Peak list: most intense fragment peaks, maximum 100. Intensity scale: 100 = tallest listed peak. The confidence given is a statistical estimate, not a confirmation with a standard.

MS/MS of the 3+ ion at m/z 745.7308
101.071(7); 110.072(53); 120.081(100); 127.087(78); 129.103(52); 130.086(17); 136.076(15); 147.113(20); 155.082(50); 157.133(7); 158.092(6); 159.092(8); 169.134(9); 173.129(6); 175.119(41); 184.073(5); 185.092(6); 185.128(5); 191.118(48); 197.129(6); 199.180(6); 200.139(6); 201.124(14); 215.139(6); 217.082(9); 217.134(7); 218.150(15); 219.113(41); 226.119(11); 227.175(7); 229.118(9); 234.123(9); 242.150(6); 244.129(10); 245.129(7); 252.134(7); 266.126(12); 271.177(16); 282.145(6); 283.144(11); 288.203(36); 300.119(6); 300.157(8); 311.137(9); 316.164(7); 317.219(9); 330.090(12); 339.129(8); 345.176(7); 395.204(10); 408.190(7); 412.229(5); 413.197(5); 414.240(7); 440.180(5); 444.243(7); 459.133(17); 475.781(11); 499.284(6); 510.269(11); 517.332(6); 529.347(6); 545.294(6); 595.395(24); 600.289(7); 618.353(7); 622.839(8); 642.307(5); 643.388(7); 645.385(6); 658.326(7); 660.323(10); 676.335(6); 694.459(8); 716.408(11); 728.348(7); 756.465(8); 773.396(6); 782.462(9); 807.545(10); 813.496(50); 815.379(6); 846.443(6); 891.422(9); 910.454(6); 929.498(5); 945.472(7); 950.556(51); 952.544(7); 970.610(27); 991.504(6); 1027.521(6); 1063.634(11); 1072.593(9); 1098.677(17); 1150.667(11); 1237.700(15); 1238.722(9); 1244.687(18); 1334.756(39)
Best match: FALDTTDKVPFAFHQSIVAK
ID confidence: fairly confident, 90%
Could also be: n/a
PTMs: none
Theoretical neutral mass: 2234.1736 Da
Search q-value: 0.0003
From protein: Uncharacterized protein (NCU01257, Q1K6R5)
Measured neutral mass: 2234.171 Da
Fragment annotation:
mz,ion
101.071,immonium Q
110.072,immonium H
120.081,immonium F
129.103,y(1)-H2O
130.086,y(1)-NH3
147.113,y(1)
191.118,a(2)
200.139,y(2)-H2O
201.124,y(2)-NH3
218.150,y(2)
219.113,b(2)
300.157,int. ALD
316.164,int. PFA
317.219,y(3)
345.176,int. TDK
444.243,int. TDKV
517.332,y(5)
600.289,int. PFAFH
622.839,y(11)²⁺
645.385,y(6)
728.348,int. PFAFHQ
782.462,y(7)
991.504,b(9)
1244.687,y(11)

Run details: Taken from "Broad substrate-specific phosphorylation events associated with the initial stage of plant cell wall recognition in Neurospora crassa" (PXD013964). Sample source (organism): Neurospora crassa. The sample: strain: FGSC 2489; genotype: wild type; medium: Vogel's salts, pre-grown on 2% sucrose; treatment: D-galacturonic acid + L-rhamnose; dose: 1 mM each; time: 2 minute. Proteins were cut into peptides with trypsin. What were the spectra measured on? Q Exactive.